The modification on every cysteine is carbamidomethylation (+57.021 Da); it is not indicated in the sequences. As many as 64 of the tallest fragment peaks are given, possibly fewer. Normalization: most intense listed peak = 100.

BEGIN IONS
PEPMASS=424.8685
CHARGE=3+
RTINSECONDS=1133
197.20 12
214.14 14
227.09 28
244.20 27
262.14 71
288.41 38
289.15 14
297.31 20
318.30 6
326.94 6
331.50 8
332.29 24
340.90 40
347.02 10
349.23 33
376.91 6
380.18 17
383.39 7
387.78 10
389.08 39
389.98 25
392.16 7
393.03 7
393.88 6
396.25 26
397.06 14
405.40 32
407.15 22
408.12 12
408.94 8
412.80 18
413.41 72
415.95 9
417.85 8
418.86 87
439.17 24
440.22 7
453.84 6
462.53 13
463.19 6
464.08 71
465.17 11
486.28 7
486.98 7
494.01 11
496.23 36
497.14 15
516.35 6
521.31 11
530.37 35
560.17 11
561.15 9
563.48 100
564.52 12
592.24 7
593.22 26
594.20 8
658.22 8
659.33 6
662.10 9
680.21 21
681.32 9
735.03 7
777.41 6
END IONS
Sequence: GRPEGPSQDSSR
Probability: 99%
Close rivals: none close
Calculated mass: 1271.5854 Da
Precursor error: -1.4 ppm
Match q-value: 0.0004
Source protein: Filaggrin family member 2 (Flg2, A0AAA9WWH7)
Species: Mus musculus
Measured neutral mass: 1271.584 Da
Assignments: b2 (214.14), y2 (262.14), y3 (349.23), y7++ (389.08), b8++ (405.40), precursor-H2O+++ (418.86), b9-H2O++ (453.84), b9++ (462.53), y4 (464.08), y4 iso1 (465.17), y10++ (530.37), y5 (592.24)

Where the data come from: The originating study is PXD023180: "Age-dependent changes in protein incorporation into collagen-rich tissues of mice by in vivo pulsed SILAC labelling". The origin of the sample is Mus musculus. Experimental condition: treatment: pulsed SILAC heavy lysine diet. Peptides were produced with trypsin as the protease. Acquired with CID fragmentation. Fragment tolerance: 0.5 m/z.